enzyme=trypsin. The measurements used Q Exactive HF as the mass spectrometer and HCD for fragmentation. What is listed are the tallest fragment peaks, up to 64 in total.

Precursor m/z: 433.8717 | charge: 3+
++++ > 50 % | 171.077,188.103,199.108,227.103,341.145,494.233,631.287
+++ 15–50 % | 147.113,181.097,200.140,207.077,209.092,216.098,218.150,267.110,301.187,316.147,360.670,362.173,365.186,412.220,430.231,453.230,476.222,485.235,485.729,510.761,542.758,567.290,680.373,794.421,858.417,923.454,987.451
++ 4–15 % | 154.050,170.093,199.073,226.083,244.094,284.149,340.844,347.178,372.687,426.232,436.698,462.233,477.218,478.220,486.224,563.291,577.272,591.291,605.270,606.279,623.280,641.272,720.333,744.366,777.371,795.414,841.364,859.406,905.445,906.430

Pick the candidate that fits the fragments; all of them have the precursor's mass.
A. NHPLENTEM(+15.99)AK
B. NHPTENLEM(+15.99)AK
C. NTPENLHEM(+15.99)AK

NTPENLHEM(+15.99)AK, candidate C. Looking at matched b and y ions, we get 6 for A, 5 for B and 12 for C.

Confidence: 0.99
What each peak is: 147.113 y(1), 188.103 a(2), 199.073 b(2)-NH3, 200.140 y(2)-H2O, 216.098 b(2), 218.150 y(2), 284.149 y(5)-CH4SO^2+, 301.187 y(3)-CH4SO, 316.147 y(5)^2+, 341.145 int PEN, 362.173 y(9)^3+, 365.186 y(3), 372.687 y(6)^2+, 430.231 y(4)-CH4SO, 476.222 y(4)-H2O, 485.235 y(8)-H2O^2+, 494.233 y(4), 510.761 y(9)-CH4SO^2+, 542.758 y(9)^2+, 567.290 y(5)-CH4SO, 591.291 int PENLH, 631.287 y(5), 680.373 y(6)-CH4SO, 720.333 int PENLHE, 744.366 y(6), 794.421 y(7)-CH4SO, 858.417 y(7), 923.454 y(8)-CH4SO, 987.451 y(8)